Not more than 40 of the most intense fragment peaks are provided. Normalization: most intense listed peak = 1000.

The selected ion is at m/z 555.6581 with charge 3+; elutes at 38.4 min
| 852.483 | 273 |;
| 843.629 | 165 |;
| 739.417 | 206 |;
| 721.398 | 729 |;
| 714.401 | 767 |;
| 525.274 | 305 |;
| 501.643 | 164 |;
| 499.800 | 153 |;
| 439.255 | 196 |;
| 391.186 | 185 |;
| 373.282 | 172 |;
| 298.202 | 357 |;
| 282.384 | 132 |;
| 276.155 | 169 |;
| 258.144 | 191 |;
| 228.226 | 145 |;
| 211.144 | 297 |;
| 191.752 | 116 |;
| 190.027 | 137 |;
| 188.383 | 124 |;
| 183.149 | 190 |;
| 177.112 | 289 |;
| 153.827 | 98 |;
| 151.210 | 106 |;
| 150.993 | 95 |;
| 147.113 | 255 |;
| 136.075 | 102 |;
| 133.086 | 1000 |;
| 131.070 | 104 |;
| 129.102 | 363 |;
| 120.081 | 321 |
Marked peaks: 147.113 = y1 +K, 276.155 = y2 +E, 391.186 = y3 +D, 714.401 = y6 +PLL, 525.274 = b4, 739.417 = b6 +LT, 852.483 = b7 +L, 129.102 = y1-H2O, 258.144 = y2-H2O, 721.398 = b6-H2O, 439.255 = internal PLLD
Peptide matches:
1. [Carbamidomethyl]-RVPDLTLVPLLDEK, probability 0.75
2. RVPD[Carbamidomethyl]LTLVPLLDEK, probability 0.10
These differ only in where the modification sits.
Protein match: ATP-dependent zinc metalloprotease FtsH (ftsH, P71408)

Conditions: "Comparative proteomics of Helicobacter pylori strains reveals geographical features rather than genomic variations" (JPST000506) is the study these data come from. Sample details: organism: Helicobacter pylori. Protein cleavage by trypsin.